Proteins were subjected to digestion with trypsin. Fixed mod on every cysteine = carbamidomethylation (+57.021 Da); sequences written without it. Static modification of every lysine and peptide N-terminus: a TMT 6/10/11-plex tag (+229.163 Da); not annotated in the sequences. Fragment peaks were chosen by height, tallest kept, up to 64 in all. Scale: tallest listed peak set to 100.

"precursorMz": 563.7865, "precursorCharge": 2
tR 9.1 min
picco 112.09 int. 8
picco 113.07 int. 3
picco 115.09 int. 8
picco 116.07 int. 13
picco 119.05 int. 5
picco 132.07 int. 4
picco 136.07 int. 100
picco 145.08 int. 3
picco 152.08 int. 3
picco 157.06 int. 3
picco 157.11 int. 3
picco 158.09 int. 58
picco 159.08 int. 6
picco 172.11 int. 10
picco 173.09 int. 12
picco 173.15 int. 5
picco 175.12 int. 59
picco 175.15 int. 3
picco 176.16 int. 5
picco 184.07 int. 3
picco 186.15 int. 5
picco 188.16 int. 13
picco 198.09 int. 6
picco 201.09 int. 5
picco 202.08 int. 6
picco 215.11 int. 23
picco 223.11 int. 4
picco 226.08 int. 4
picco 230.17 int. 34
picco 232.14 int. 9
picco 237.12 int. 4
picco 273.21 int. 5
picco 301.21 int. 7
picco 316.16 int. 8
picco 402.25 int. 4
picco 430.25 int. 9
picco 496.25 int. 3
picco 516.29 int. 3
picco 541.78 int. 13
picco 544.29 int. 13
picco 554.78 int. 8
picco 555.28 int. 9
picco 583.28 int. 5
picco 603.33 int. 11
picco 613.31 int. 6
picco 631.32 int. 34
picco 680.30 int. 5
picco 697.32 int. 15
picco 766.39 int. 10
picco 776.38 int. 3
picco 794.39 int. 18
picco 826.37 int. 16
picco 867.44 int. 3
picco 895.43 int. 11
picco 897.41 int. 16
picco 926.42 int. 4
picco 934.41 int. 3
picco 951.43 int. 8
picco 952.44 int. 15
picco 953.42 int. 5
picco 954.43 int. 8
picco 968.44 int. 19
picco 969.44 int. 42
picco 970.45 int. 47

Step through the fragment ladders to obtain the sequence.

The precursor, m/z 563.7865 with charge state 2+, has neutral mass 1125.558 Da.

y ladder, starting at 19.018 for water plus a proton, read from the C-terminus:
y1 175.12: +156.10 = R
y2 232.14: +57.02 = G
y4 496.25: +264.11 = possibly T + Y (order not shown)
y5 583.28: +87.03 = S
y6 697.32: +114.04 = N
y7 826.37: +129.05 = E
What remains between the final y ion and the whole peptide (MH+)? 300.20 = A with the terminal +229.16

b series, N-terminal end first, starting from the mass of a proton (1.007):
b1 301.21: +300.20 = A with the terminal +229.16
b2 430.25: +129.04 = E
b3 544.29: +114.04 = N
b4 631.32: +87.03 = S
b5 794.39: +163.07 = Y
b6 895.43: +101.04 = T
Subtract the last b ion from the whole peptide (MH+, less water): 213.13 = possibly G + R, or N + V (order not shown)

Sequence matched: AENSYTGR (theoretical mass 1125.562 Da).

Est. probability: 0.99
Explained peaks: Imm-Y (136.07); y1+ (175.12); y1-NH3+ (158.09); b4+ (631.32); cleaved tag (230.17); y2-NH3+ (215.11); b5+ (794.39); y7+ (826.37); y6+ (697.32); b3+ (544.29); a4+ (603.33); b6+ (895.43); a5+ (766.39); y2+ (232.14); b2+ (430.25); parent-NH3++ (555.28); parent-H2O++ (554.78); y3-NH3+ (316.16); Imm-R-NH3 (112.09); b1+ (301.21); internal TG (159.08); internal NS (202.08); b4-H2O+ (613.31); a1+ (273.21); y5+ (583.28); y6-NH3+ (680.30); a2+ (402.25); b5-H2O+ (776.38); y1-H2O+ (157.11); internal NS-H2O (184.07); a3+ (516.29); y4+ (496.25); a6+ (867.44)